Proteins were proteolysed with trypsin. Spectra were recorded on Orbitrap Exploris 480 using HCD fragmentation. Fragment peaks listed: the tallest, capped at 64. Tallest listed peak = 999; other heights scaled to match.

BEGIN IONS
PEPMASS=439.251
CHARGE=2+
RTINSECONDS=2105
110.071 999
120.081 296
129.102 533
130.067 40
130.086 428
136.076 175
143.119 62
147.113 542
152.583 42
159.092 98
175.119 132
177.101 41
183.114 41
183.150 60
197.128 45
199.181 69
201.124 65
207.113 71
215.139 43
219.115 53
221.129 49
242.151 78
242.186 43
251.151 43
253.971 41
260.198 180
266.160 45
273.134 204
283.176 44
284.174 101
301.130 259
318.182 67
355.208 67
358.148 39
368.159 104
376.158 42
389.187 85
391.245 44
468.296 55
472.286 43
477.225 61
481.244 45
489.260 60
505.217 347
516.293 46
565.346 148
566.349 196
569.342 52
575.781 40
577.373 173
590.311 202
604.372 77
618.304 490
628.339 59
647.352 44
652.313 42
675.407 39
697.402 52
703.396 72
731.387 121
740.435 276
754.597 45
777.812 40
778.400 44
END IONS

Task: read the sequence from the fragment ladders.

The precursor appears at m/z 439.251 with charge 2+; its neutral mass is 876.487 Da.

The y ions, taken from the C-terminus, build up from water plus a proton (19.018):
y1 147.113: +128.095 = K
y2 260.198: +113.085 = L/I
y ion 577.373: +317.175 = unidentified residues
y ion 740.435: +163.062 = Y
Between the last y ion and the whole peptide (MH+): 137.06 = H

Reading from the N-terminal end, the b series starts at a proton (1.007):
b2 301.130: +300.123 = a gap that fits H + Y, or N + W (order open)
b3 358.148: +57.018 = G
b4 505.217: +147.069 = F
b5 618.304: +113.087 = L/I
b6 731.387: +113.083 = L/I
Beyond the last b ion, up to the whole peptide (MH+, less water): 128.10 = K

With a calculated mass of 876.486 Da, HYGFILK is the matched peptide. The masses do not tell L from I, so that choice is not read from the ladders.

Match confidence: 99%
Fragment annotation: imm H at 110.07, imm F at 120.08, y1-H2O at 129.10, y1-NH3 at 130.09, imm Y at 136.08, y1 at 147.11, y2-H2O at 242.19, y2 at 260.20, a2 at 273.13, b2 at 301.13, GFI internal at 318.18, b3 at 358.15, YGF internal at 368.16, a4 at 477.23, YGFI internal at 481.24, b4 at 505.22, y5 at 577.37, a5 at 590.31, b5 at 618.30, a6 at 703.40, b6 at 731.39, y6 at 740.44